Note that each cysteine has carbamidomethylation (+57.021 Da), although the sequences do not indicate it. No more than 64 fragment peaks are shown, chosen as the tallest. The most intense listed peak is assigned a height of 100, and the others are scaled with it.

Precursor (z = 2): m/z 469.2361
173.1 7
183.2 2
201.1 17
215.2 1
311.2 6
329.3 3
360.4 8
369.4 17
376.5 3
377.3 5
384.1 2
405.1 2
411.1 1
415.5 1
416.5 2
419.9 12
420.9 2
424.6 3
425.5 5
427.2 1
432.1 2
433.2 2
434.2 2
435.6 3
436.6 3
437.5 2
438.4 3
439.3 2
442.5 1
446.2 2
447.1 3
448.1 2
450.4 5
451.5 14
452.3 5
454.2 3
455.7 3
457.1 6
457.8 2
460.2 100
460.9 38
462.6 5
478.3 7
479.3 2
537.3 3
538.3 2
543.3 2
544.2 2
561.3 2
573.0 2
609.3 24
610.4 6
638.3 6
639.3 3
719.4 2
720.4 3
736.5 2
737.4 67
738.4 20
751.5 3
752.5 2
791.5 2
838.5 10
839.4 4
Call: VTQMTTEK [99%]
Modified residues: none | Chemical formula: C38H68N10O15S | Monoisotopic mass: 936.4586 Da | Precursor error: -1.1 ppm | Matched intensity: 46% | Bond coverage: 5 of 7 | Observed mass: 936.458 Da | Order taken from the database: T6-K8
Peak assignments:
173.1 → a2
201.1 → b2
311.2 → b3-18
329.3 → b3
360.4 → y6-18^2+
369.4 → y6^2+
377.3 → y3
419.9 → y7^2+
478.3 → y4
479.3 → y4 M+1
561.3 → b5
609.3 → y5
610.4 → y5 M+1
720.4 → y6-17
737.4 → y6
738.4 → y6 M+1
838.5 → y7
839.4 → y7 M+1

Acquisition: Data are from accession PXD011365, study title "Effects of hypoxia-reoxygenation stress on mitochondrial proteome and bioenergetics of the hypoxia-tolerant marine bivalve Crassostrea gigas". Sample organism: Magallana gigas. Sample details: material: gill mitochondria; extract: phosphoprotein-enriched mitochondrial proteins. Peptides were produced with trypsin as the protease. Fragment m/z values are accurate only to about 0.5.